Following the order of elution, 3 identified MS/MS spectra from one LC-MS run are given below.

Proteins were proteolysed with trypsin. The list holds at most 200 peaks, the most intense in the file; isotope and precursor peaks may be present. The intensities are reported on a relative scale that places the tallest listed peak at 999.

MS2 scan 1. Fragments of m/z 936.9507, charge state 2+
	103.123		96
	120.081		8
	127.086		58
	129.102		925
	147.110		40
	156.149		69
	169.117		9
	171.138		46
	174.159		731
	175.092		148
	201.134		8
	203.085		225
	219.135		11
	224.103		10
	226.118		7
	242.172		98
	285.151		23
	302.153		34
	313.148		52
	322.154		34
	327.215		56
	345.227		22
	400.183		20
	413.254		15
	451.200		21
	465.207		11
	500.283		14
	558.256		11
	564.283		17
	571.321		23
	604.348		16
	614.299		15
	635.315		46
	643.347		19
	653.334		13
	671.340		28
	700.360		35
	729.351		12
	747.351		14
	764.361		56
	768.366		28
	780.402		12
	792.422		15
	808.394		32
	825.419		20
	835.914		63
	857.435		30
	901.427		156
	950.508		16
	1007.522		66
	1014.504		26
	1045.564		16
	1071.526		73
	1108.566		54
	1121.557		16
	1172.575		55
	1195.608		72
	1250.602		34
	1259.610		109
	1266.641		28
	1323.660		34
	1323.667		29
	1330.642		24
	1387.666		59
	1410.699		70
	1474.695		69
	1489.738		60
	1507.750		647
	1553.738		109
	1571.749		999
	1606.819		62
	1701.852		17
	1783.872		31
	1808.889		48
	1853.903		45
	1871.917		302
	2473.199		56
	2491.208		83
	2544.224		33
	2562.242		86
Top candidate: AMVPSGASTGIHEALEM(ox)R - 99%
Formula: C77H129N23O27S2; Intensity explained: 50%; Bond coverage: 15 of 17; Order not fixed by the main ion series: A1-M2, M17-R18
Explained peaks: 322.15 is y2 +M(ox)R, 451.20 is y3 +E, 564.28 is y4 +L, 635.32 is y5 +A, 764.36 is y6 +E, 901.43 is y7 +H, 1014.50 is y8 +I, 1071.53 is y9 +G, 1172.58 is y10 +T, 1259.61 is y11 +S, 1330.64 is y12 +A, 1387.67 is y13 +G, 1474.70 is y14 +S, 1571.75 is y15 +P, 835.91 is y16(2+) +V, 203.09 is b2 +AM, 302.15 is b3 +V, 614.30 is b7, 500.28 is y4-64, 571.32 is y5-64, 700.36 is y6-64, 950.51 is y8-64, 1007.52 is y9-64, 1195.61 is y11-64, 1266.64 is y12-64, 1323.67 is y13-64, 1410.70 is y14-64, 1507.75 is y15-64, 1553.74 is y15-18, 1606.82 is y16-64, 175.09 is a2, 313.15 is int PSGA, 400.18 is int PSGAS

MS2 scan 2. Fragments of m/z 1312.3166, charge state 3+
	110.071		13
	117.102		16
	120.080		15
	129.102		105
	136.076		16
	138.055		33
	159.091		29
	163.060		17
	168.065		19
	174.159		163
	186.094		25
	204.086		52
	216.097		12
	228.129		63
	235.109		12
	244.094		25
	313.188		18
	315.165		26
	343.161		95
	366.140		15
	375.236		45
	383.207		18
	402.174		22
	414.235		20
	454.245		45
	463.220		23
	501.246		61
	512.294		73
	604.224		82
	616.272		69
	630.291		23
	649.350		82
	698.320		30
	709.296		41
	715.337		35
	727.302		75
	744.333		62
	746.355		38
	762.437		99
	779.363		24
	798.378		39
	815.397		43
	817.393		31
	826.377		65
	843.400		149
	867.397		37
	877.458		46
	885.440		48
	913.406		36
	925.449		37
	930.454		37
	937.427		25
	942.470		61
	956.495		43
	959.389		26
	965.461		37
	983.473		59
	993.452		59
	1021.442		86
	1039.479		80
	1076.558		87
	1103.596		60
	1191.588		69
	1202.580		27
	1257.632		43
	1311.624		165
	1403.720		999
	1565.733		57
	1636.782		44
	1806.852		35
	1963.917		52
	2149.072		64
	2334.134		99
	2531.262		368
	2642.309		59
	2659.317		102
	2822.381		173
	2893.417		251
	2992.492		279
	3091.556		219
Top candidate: VQDWTNVVVAYEPVWAIGTGLAATSDDAQDIHHSIR - 90%
Formula: C175H264N48O56; Intensity explained: 33%; Bond coverage: 16 of 35; Order not fixed by the main ion series: V1-D3, W4-T5, V9-E12, P13-W15, A16-L21, A23-D26, A28-Q29, S34-R36
Explained peaks: 375.24 is y3 +SIR, 512.29 is y4 +H, 649.35 is y5 +H, 762.44 is y6 +I, 877.46 is y7 +D, 1076.56 is y9 +AQ, 1191.59 is y10 +D, 1565.73 is y14, 1636.78 is y15 +A, 2149.07 is y21, 2531.26 is y24 +PVW, 343.16 is b3 +VQD, 630.29 is b5 +WT, 744.33 is b6 +N, 843.40 is b7 +V, 942.47 is b8 +V, 2642.31 is y25-18, 727.30 is b6-17, 826.38 is b7-17, 925.45 is b8-17, 1257.63 is b11-18, 315.17 is a3, 216.10 is int GTG, 313.19 is int NVV, 383.21 is int PVW, 402.17 is int WTN, 414.24 is int TNVV, 454.25 is int PVWA, 463.22 is int VAYE, 501.25 is int WTNV, 110.07 is imm H, 136.08 is imm Y, 159.09 is imm W

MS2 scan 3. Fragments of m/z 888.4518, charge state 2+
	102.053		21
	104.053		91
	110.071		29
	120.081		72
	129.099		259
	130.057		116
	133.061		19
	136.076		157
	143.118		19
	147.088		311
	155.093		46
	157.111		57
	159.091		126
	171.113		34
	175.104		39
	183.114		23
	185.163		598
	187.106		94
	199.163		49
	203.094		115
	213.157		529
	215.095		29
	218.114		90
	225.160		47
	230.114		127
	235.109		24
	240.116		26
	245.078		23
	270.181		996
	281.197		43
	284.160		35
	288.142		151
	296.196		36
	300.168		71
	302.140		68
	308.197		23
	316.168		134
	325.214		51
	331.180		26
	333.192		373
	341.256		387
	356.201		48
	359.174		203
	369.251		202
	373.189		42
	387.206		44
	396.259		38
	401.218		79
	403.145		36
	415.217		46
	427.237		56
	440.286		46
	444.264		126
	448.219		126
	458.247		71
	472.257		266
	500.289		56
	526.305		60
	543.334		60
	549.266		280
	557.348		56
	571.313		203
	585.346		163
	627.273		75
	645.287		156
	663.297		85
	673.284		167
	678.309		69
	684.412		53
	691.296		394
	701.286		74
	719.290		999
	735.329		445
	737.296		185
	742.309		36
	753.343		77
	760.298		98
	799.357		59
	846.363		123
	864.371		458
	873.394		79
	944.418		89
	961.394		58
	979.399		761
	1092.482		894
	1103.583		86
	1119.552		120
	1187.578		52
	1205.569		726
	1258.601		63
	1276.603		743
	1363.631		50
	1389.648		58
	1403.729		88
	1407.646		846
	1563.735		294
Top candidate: VLGVMALLDEGETDWK - 99%
Formula: C79H126N18O26S; Intensity explained: 59%; Bond coverage: 13 of 15; Order not fixed by the main ion series: V1-L2, W15-K16
Explained peaks: 333.19 is y2 +WK, 448.22 is y3 +D, 549.27 is y4 +T, 678.31 is y5 +E, 735.33 is y6 +G, 864.37 is y7 +E, 979.40 is y8 +D, 1092.48 is y9 +L, 1205.57 is y10 +L, 1276.60 is y11 +A, 1407.65 is y12 +M, 1563.74 is y14 +GV, 213.16 is b2 +VL, 270.18 is b3 +G, 369.25 is b4 +V, 500.29 is b5 +M, 684.41 is b7 +AL, 316.17 is y2-17, 846.36 is y7-18, 961.39 is y8-18, 1258.60 is y11-18, 185.16 is a2, 341.26 is a4, 143.12 is int LG-28, 171.11 is int LG, 245.08 is int DE, 359.17 is int GVMA, 403.15 is int GETD, 104.05 is imm M, 159.09 is imm W